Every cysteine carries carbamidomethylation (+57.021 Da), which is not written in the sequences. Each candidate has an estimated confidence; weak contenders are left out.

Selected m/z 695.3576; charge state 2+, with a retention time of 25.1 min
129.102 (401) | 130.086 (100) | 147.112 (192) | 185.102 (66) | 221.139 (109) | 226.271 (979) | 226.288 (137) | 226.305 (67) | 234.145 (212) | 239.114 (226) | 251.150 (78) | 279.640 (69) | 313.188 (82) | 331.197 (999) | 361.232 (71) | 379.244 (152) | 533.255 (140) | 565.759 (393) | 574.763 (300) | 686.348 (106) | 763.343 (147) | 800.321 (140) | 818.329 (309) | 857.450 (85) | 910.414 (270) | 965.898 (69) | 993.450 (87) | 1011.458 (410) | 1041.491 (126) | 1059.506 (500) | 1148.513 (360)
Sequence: KIHTFTESDPSK
How sure: 90%
Not ruled out: none close
Monoisotopic mass: 1388.6936 Da | Error: +5.1 ppm | Bond coverage: 8 of 11 | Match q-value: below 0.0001 | Precursor neutral mass: 1388.701 Da
Interpreted peaks: 331.197 is y3, 1059.506 is b9, 1011.458 is y9, 129.102 is y1-H2O, 565.759 is y10-H2O++, 1148.513 is y10, 574.763 is y10++, 910.414 is y8, 239.114 is int HT, 234.145 is y2, 147.112 is y1, 379.244 is b3, 763.343 is y7, 533.255 is y5, 1041.491 is b9-H2O, 686.348 is prec-H2O++, 130.086 is y1-NH3, 993.450 is y9-H2O, 857.450 is b7, 313.188 is y3-H2O, 251.150 is int IH, 361.232 is b3-H2O

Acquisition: Species listed for the study: Synechocystis sp. PCC 6803 and Chlamydomonas reinhardtii. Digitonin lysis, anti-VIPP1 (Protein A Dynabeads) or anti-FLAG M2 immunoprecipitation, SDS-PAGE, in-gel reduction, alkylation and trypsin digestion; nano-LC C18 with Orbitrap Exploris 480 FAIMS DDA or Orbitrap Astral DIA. Conditions of this sample: extract: co-immunoprecipitation eluate, in-gel trypsin digest. Protease for the digest: trypsin. Ion dissociation was performed by HCD.